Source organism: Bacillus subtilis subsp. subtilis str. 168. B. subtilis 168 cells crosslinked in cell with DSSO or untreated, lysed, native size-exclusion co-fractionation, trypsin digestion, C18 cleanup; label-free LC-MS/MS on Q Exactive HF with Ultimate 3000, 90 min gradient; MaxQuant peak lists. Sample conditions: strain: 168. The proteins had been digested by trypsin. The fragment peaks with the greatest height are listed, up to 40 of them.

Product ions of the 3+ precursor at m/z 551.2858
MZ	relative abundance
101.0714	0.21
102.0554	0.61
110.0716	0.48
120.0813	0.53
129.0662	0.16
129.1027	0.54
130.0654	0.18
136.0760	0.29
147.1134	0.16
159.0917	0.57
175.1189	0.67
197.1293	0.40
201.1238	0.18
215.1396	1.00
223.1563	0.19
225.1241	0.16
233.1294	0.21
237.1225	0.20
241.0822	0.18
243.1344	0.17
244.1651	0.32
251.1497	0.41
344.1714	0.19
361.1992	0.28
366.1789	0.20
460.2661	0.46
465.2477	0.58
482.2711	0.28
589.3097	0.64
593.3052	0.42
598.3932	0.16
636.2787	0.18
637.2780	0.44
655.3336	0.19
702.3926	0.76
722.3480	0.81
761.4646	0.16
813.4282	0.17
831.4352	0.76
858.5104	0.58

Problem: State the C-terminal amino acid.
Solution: R = arginine.

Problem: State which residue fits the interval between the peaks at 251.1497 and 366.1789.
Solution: With a residue mass of 115.0269, aspartate (D) matches the gap of 115.0292.

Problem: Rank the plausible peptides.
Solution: HLDVQEVELEVWR 99%

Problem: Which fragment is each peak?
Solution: 215.1396 int(EL-CO); 722.3480 b6; 831.4352 y6; 702.3926 y5; 175.1189 y1; 589.3097 y4; 102.0554 imm E; 465.2477 b4; 159.0917 imm W; 110.0716 imm H; 460.2661 y3; 593.3052 b5; 251.1497 b2; 361.1992 y2; 101.0714 imm Q; 233.1294 b4^2+; 366.1789 b3; 223.1563 a2; 344.1714 y2-NH3; 243.1344 int(EL); 813.4282 y6-H2O; 225.1241 int(EL-H2O)